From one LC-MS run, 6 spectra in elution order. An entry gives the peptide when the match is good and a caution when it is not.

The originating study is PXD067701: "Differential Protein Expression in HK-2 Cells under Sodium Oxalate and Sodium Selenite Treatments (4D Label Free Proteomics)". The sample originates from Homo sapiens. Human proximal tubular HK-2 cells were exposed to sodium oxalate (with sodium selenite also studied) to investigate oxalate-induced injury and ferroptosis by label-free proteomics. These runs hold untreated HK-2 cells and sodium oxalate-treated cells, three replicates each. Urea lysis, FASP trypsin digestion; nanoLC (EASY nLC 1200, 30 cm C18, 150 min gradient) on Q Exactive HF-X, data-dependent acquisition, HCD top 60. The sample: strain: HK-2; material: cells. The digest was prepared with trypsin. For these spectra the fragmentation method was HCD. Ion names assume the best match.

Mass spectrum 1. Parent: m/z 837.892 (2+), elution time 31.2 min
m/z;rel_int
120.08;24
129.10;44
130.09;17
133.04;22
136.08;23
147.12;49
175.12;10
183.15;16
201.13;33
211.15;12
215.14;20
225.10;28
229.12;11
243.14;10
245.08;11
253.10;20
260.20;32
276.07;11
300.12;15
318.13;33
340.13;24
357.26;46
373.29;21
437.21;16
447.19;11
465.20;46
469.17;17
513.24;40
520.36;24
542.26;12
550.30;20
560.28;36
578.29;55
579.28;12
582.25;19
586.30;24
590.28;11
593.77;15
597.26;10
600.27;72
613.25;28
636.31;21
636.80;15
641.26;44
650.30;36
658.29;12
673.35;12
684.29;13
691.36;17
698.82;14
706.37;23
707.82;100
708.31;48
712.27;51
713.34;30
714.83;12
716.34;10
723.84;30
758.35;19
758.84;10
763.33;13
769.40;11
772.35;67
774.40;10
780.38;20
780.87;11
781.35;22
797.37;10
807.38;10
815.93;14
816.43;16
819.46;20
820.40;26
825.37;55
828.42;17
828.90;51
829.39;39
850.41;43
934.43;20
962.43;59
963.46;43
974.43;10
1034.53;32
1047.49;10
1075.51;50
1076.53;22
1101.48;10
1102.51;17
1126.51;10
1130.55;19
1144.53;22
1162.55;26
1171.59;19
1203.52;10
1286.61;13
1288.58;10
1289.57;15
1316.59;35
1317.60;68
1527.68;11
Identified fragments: {"707.82": "b12++", "600.27": "y5", "772.35": "b13++", "962.43": "b8", "825.37": "b7", "828.90": "precursor-H2O++", "712.27": "b6", "1075.51": "b9", "850.41": "y7", "513.24": "y4", "829.39": "precursor-NH3++", "650.30": "b11++", "201.13": "a2", "1034.53": "y9", "713.34": "y6", "723.84": "y12++", "1162.55": "b10", "586.30": "y10++", "340.13": "int. SHD", "133.04": "imm. C(cam)", "1144.53": "b10-H2O", "934.43": "a8", "780.38": "y13++", "582.25": "y5-H2O", "1171.59": "y10", "698.82": "b12-H2O++", "1286.61": "y11", "763.33": "b13-H2O++", "714.83": "y12-H2O++", "229.12": "b2", "243.14": "y2-H2O", "797.37": "a7"}
Assignment: DLC[+57.0215]DHALHISHDEL (prob. 0.99)

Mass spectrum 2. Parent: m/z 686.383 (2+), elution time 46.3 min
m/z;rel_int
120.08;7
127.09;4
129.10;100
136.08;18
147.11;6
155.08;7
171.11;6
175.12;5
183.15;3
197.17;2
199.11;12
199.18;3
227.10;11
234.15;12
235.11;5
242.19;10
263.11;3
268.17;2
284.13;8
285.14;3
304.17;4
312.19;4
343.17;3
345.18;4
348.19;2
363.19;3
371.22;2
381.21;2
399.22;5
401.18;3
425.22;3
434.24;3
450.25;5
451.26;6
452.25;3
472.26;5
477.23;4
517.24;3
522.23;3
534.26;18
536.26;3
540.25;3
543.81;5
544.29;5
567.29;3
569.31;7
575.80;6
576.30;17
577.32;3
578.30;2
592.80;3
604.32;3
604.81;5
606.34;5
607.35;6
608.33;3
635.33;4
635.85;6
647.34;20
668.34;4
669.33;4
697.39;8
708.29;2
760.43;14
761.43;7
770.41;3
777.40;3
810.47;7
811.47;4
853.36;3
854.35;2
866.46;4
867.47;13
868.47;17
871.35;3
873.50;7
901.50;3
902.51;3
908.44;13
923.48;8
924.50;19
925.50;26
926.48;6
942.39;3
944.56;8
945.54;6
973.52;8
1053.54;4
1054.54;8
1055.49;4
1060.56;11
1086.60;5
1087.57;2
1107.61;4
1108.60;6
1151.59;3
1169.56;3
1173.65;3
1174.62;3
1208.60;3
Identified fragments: {"136.08": "imm. Y", "199.11": "b2", "1060.56": "b10", "697.39": "y6", "973.52": "b9", "810.47": "y7", "569.31": "y5", "171.11": "a2", "635.85": "y11++", "945.54": "a9", "175.12": "y1", "399.22": "b4", "312.19": "b3", "1173.65": "y10", "381.21": "b4-H2O"}
Assignment: TPLSYIQGLSHR (prob. 0.90)

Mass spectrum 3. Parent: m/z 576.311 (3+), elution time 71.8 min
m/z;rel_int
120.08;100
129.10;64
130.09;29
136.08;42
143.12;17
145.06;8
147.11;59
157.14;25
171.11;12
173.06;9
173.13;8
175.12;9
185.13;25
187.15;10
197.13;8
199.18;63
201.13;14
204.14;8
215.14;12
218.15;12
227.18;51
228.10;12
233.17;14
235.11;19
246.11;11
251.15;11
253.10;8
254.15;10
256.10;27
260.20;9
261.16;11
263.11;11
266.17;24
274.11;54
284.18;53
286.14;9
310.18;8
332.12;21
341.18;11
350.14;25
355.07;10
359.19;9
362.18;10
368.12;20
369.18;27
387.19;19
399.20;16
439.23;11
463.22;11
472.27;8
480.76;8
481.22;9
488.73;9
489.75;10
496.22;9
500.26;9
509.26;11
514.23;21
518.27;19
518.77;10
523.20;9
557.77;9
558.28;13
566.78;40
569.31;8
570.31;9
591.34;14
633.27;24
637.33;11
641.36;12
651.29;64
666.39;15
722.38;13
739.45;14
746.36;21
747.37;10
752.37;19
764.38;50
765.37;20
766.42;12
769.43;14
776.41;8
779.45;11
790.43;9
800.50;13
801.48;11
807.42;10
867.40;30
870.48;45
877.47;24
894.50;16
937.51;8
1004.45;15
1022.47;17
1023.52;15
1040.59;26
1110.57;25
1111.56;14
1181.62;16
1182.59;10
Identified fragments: {"120.08": "imm. F", "129.10": "y1-H2O", "147.11": "y1", "136.08": "imm. Y", "130.09": "y1-NH3", "157.14": "a2", "185.13": "b2", "1110.57": "y9", "877.47": "y7-NH3", "894.50": "y7", "1181.62": "y10", "1023.52": "y8", "666.39": "y5", "439.23": "y7-NH3++", "807.42": "y14++", "286.14": "int. AVD", "260.20": "y2", "570.31": "precursor-H2O+++"}
Assignment: IAVDFASEDIYDKIK (prob. 0.99)

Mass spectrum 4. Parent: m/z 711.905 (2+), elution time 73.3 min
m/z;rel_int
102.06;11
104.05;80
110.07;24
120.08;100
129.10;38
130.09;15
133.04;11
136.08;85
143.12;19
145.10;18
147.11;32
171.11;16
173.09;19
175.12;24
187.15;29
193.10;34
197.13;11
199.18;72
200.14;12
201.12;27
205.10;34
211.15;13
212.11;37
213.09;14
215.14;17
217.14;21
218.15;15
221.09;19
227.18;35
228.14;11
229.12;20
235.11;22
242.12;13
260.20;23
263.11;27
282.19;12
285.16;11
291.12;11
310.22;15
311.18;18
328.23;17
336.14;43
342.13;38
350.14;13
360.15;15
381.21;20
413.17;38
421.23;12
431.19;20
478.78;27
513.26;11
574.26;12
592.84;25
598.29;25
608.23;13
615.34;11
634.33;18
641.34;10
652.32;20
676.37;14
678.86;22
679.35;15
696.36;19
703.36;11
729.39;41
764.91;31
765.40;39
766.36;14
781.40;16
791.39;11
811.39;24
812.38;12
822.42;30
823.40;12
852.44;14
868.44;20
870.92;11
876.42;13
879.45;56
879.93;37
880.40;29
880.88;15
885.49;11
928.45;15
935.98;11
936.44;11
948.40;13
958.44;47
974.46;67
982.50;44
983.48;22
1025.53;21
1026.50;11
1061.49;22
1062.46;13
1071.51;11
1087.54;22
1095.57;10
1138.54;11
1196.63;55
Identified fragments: {"120.08": "imm. F", "199.18": "a2", "1196.63": "y11", "982.50": "y9", "129.10": "y1-H2O", "227.18": "b2", "147.11": "y1", "868.44": "y8", "634.33": "y6", "328.23": "b3", "781.40": "y7", "310.22": "b3-H2O", "130.09": "y1-NH3", "102.06": "imm. E", "1095.57": "y10"}
Assignment: IITINSFGTELSK (prob. 0.65) / IITLNSFGTELSK (prob. 0.25)
I/L variants: identical fragment masses.

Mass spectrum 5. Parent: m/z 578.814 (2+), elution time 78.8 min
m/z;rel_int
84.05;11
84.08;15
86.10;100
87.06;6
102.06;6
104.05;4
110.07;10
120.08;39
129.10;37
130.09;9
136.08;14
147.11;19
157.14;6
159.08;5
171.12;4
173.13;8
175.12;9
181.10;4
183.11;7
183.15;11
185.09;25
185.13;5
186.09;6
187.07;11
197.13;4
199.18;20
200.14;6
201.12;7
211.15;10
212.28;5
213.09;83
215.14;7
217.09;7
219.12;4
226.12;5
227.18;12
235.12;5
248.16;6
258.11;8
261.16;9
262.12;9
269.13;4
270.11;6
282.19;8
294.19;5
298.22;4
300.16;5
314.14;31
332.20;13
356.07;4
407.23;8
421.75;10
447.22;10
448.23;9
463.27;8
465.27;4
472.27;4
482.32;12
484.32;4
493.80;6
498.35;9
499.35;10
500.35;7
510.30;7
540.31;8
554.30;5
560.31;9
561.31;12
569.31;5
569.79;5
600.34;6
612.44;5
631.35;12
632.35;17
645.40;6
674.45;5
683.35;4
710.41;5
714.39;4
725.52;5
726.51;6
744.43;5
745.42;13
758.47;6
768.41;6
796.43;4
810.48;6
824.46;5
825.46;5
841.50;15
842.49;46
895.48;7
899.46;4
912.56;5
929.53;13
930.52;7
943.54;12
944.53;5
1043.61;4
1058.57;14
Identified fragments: {"86.10": "imm. L/I", "120.08": "imm. F", "129.10": "y1-H2O", "147.11": "y1", "84.08": "imm. K-NH3", "136.08": "imm. Y", "84.05": "imm. E-H2O", "130.09": "y1-NH3", "262.12": "b2", "407.23": "y3", "102.06": "imm. E", "87.06": "imm. N", "554.30": "y4", "569.79": "precursor-H2O++", "683.35": "y5", "796.43": "y6"}
Assignment: FNVIEFPYK (prob. 0.80)

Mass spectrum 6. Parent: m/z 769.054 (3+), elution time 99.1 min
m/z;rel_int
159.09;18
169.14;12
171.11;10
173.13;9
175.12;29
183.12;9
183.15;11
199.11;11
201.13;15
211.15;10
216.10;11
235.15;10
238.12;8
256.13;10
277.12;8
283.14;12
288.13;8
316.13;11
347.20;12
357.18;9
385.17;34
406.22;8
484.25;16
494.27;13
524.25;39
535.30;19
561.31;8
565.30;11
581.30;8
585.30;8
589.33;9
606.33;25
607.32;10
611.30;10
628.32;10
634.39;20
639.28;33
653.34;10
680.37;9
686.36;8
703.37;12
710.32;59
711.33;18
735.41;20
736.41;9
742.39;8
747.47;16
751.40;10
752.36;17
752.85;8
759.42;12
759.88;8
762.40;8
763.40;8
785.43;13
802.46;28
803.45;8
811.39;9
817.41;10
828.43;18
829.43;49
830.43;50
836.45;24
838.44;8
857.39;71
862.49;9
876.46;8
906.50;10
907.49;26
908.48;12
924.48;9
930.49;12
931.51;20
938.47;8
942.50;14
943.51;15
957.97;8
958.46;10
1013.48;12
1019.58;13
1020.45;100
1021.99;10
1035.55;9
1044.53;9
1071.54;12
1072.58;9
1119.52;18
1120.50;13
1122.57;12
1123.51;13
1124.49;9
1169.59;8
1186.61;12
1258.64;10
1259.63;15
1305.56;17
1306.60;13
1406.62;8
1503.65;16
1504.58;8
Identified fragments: {"1020.45": "y8", "857.39": "y7", "710.32": "y6", "524.25": "y4", "385.17": "int. PTGE", "639.28": "y5", "175.12": "y1", "802.46": "b7", "606.33": "b5", "1119.52": "y9", "1305.56": "y11", "1503.65": "y13", "484.25": "int. PTGEV", "201.13": "b2", "785.43": "b7-NH3", "1186.61": "b11", "703.37": "b6", "256.13": "int. PTG", "173.13": "a2", "183.12": "b2-H2O", "581.30": "int. PVPTGE", "1406.62": "y12", "686.36": "b6-NH3", "1169.59": "b11-NH3", "585.30": "b11-NH3++"}
Assignment: VTYK[+43.0058]APVPTGEVYFADSFDR (prob. 0.80)